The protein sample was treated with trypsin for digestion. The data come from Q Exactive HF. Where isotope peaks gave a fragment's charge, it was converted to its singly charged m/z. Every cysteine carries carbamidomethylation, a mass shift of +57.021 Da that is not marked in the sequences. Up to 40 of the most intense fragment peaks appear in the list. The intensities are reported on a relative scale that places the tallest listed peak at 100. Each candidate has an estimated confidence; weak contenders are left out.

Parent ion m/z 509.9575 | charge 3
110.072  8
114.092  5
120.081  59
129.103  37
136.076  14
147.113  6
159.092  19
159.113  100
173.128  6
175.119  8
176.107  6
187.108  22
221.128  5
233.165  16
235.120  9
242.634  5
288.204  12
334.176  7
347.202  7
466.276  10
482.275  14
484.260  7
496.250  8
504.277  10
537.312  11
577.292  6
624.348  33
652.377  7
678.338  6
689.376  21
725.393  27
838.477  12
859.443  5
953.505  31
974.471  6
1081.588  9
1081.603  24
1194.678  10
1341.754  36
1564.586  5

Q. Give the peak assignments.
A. {"y1 +K": 147.113, "y3 +YR": 466.276, "y4 +A": 537.312, "y5 +S": 624.348, "y6 +T": 725.393, "y7 +I": 838.477, "y8 +D": 953.505, "y9 +K": 1081.603, "y10 +L": 1194.678, "y11 +F": 1341.754, "b2 +SV": 187.108, "b3 +F": 334.176, "y1-H2O": 129.103, "a2": 159.113, "prec-NH3³⁺": 504.277, "immonium F": 120.081, "immonium Y": 136.076}

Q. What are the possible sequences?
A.
- SVFLKDITSAYRK: secure, 99%

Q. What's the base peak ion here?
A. m/z 159.113 corresponds to a2, i.e. the first 2 residues (SV), charge 1+, minus CO.

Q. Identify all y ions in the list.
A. y1, y3, y4, y5, y6, y7, y8, y9, y10 and y11.